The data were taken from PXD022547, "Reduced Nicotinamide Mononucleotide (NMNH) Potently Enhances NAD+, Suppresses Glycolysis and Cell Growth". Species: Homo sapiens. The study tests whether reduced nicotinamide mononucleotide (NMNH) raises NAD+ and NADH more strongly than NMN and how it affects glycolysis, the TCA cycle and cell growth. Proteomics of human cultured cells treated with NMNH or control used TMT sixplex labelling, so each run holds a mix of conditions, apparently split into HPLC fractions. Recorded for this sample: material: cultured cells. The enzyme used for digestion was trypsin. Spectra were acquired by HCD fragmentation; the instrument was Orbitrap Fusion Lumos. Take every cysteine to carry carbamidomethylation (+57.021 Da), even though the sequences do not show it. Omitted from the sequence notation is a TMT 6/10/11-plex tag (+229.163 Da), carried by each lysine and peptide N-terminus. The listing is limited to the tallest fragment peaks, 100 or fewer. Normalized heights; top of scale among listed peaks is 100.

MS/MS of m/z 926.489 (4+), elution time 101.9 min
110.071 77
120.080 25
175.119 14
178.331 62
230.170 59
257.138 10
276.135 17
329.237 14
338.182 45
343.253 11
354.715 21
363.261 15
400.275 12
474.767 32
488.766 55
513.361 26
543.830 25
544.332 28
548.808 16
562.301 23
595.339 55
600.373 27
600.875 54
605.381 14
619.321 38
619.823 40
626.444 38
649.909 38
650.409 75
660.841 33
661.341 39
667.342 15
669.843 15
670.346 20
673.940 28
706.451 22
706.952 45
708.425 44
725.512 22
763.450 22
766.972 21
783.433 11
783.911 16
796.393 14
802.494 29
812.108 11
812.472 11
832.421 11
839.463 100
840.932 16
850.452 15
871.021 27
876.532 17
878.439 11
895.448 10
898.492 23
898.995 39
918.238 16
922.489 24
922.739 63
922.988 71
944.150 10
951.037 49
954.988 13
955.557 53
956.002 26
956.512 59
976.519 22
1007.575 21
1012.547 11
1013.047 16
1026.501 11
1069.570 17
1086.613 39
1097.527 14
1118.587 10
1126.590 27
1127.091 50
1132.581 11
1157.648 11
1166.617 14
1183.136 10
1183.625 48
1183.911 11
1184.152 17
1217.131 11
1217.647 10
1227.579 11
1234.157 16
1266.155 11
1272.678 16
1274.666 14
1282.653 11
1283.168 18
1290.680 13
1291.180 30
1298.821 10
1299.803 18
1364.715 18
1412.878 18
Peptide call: LHDLMHFNTLNNIDVIKEAMVESIEYR (prob. 99%)
Mods: only the fixed ones; Chemical formula: C159[13C]8H266N40[15N]2O48S2; Theoretical neutral mass: 3701.9315 Da; Backbone bonds with an ion: 19 of 26; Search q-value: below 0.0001; Source protein: Cytosolic phospholipase A2 (PLA2G4A, P47712); Location: 693-719; Precursor neutral mass: 3701.927 Da
Assigned peaks: y1 175.119, y2 338.182, y5 667.342, y7 895.448, y8 1026.501, y9 1097.527, y13++ 898.492, y14++ 956.002, y15++ 1012.547, y16++ 1069.570, y17++ 1126.590, y18++ 1183.136, y20++ 1290.680, y26++++ 840.932, b1 343.253, b3 595.339, b4 708.425, b4++ 354.715, b5 839.463, b6 976.519, b6++ 488.766, b7++ 562.301, b8++ 619.321, b9++ 669.843, y11-NH3++ 783.911, b9-H2O++ 660.841, immonium H 110.071, immonium F 120.080, whole tag 230.170, b8++ isotope 619.823, b9-H2O++ isotope 661.341, b9++ isotope 670.346, y13++ isotope 898.995, y14++ isotope 956.512, y15++ isotope 1013.047, y17++ isotope 1127.091, y20++ isotope 1291.180